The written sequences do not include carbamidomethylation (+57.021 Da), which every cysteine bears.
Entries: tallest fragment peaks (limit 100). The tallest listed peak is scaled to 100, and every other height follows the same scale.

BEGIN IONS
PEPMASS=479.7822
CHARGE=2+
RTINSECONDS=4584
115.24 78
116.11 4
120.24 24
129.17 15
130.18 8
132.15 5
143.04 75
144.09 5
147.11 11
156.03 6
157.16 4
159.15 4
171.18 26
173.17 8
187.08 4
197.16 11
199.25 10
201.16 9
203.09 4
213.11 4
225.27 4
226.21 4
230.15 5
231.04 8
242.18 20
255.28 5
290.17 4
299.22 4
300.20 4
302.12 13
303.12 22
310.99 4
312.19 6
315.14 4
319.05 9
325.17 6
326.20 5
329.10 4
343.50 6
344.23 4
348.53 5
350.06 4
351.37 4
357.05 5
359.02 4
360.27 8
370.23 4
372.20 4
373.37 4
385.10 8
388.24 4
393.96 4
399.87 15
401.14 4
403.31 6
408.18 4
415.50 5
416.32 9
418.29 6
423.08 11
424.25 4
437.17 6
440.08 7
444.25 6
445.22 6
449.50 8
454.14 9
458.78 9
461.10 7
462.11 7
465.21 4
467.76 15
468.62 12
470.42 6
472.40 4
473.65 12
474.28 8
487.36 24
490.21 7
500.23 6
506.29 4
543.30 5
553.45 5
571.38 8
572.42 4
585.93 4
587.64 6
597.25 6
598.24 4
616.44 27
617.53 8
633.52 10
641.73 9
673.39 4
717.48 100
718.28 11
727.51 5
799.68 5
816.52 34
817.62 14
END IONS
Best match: (+43.01)-VVTEALGVK, 0.90
Mods: carbamylation on the N-terminus
Formula: C42H75N11O14
Precursor error: +0.4 ppm
Explained intensity: 46%
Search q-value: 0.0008
Order not shown by the fragments: G7-V8
Annotation:
mz,ion
115.24,a1
129.17,y1-18
143.04,b1
147.11,y1
242.18,b2
303.12,y3
315.14,a3
325.17,b3-18
416.32,y4
487.36,y5
543.30,b5
616.44,y6
617.53,y6 isotope
717.48,y7
718.28,y7 isotope
816.52,y8
817.62,y8 isotope

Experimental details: Sample source (organism): Methylorubrum extorquens PA1. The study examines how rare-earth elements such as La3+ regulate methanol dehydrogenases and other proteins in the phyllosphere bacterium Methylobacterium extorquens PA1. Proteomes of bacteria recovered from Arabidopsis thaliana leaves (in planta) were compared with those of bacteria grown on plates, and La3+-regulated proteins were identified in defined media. The peptides come from proteins digested with trypsin. Acquired on Orbitrap Fusion with HCD. MS2 resolution: low (0.5 m/z tolerance).